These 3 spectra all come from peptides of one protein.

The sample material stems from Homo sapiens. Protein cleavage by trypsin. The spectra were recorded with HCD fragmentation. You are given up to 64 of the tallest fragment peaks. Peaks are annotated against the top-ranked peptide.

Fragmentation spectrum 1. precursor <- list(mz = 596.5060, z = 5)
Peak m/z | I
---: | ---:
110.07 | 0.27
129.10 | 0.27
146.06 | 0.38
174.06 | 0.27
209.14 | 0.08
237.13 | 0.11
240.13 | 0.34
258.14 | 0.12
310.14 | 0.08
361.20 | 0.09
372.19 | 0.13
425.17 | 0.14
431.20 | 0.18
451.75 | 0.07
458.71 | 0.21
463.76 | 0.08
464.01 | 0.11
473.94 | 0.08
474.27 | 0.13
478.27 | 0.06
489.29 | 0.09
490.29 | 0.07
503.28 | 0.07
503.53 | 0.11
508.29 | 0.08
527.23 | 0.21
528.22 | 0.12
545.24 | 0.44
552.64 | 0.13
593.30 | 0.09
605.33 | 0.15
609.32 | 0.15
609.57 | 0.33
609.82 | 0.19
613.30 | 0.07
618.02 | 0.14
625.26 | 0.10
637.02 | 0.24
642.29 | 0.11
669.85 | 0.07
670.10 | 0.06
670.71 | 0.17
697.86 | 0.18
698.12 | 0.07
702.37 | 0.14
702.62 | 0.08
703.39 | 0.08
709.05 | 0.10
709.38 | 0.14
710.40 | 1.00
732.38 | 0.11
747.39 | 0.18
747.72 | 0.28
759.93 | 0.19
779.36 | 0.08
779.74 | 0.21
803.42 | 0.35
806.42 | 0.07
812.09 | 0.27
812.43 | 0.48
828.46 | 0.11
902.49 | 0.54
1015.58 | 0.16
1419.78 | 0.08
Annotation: 710.40 -> y12^2, 902.49 -> y7, 812.43 -> y22^3 isotope, 545.24 -> b4, 146.06 -> a1, 803.42 -> y6, 240.13 -> internal EK-18, 747.72 -> y20^3 isotope, 110.07 -> immonium H, 174.06 -> b1, 812.09 -> y22^3, 637.02 -> y17^3, 527.23 -> b4-18, 779.74 -> y21^3, 759.93 -> y13^2, 747.39 -> y20^3, 431.20 -> b3, 670.71 -> y18^3, 605.33 -> y10^2, 618.02 -> y16^3, 425.17 -> internal PPDD, 709.38 -> y19^3 isotope, 372.19 -> internal EKN, 552.64 -> y14^3, 474.27 -> y12^3 isotope, 258.14 -> internal EK, 237.13 -> internal VH, 642.29 -> b5, 828.46 -> y14^2, 732.38 -> y5, 625.26 -> b5-17, 709.05 -> y19^3, 489.29 -> y3, 361.20 -> y2, 473.94 -> y12^3, 1419.78 -> y12, 209.14 -> internal VH-28, 508.29 -> y8^2, 310.14 -> internal PPD, 451.75 -> y7^2
Interpretation: (+42.01)-MEKNPPDDTGPVHVPLGHIVANEKWR, probability 99%

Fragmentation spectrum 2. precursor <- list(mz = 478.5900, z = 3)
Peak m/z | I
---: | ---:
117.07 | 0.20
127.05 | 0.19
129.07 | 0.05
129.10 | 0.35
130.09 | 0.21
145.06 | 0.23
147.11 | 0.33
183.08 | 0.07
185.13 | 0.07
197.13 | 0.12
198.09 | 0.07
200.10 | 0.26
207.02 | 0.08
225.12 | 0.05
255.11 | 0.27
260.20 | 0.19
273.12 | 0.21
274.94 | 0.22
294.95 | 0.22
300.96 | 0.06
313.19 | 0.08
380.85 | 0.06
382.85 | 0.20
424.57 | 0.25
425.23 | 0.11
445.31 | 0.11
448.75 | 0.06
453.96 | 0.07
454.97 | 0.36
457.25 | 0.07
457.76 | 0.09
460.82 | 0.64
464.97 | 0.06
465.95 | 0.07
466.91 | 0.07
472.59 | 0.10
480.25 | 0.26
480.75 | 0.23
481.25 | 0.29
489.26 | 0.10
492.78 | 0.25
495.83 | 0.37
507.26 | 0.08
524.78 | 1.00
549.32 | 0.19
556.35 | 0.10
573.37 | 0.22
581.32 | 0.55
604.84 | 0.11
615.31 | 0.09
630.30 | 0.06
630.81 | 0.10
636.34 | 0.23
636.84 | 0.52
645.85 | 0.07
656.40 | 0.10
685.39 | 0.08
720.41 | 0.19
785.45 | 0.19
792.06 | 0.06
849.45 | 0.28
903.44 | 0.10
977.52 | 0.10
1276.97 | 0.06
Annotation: 524.78 -> y9^2, 581.32 -> y10^2, 636.84 -> y11-17^2, 129.10 -> y1-18, 147.11 -> y1, 849.45 -> y7, 255.11 -> b3-18, 480.25 -> y8-18^2, 200.10 -> internal AQ, 492.78 -> y9-64^2, 145.06 -> b2, 480.75 -> y8-17^2, 636.34 -> y11-18^2, 573.37 -> y5, 273.12 -> b3, 130.09 -> y1-17, 117.07 -> a2, 260.20 -> y2, 720.41 -> y6, 785.45 -> y7-64, 127.05 -> b2-18, 549.32 -> y10-64^2, 445.31 -> y4, 425.23 -> y7^2, 489.26 -> y8^2, 472.59 -> precursor-18^3, 556.35 -> y5-17, 977.52 -> y8, 313.19 -> internal QLA, 457.25 -> precursor-64^3, 185.13 -> internal LA
Interpretation: GSQLAQEM(+15.99)QGKIK, probability 90%

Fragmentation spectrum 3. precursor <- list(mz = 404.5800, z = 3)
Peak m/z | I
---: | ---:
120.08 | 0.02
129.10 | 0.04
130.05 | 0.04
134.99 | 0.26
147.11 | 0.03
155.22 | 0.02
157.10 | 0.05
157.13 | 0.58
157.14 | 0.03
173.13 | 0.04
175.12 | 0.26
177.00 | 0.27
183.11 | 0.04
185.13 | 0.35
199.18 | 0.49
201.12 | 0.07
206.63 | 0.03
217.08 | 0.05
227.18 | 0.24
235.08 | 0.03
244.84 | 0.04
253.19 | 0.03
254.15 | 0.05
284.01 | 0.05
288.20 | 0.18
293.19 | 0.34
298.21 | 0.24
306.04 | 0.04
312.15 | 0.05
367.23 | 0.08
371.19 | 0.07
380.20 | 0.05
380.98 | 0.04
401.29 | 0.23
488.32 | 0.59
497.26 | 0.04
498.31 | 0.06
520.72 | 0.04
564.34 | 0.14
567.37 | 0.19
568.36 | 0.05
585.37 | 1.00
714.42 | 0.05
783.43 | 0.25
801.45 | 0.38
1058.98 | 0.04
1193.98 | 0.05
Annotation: 585.37 -> y5, 488.32 -> y4, 157.13 -> a2, 199.18 -> internal LL-28, 801.45 -> y7, 185.13 -> b2, 293.19 -> y5^2, 175.12 -> y1, 783.43 -> y7-18, 298.21 -> b3, 227.18 -> internal LL, 401.29 -> y3, 567.37 -> y5-18, 288.20 -> y2, 201.12 -> internal LS, 217.08 -> internal SE, 714.42 -> y6, 183.11 -> internal LS-18, 173.13 -> internal LS-28
Interpretation: ALLLSEPSLLR, probability 90%

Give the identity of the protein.
Fanconi anemia core complex-associated protein 24 (FAAP24, Q9BTP7).

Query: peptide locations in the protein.
MEKNPPDDTGPVHVPLGHIVANEKWR (1-26), GSQLAQEMQGKIK (27-39), ALLLSEPSLLR (151-161).

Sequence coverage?
50 of 215 residues; coverage 23%.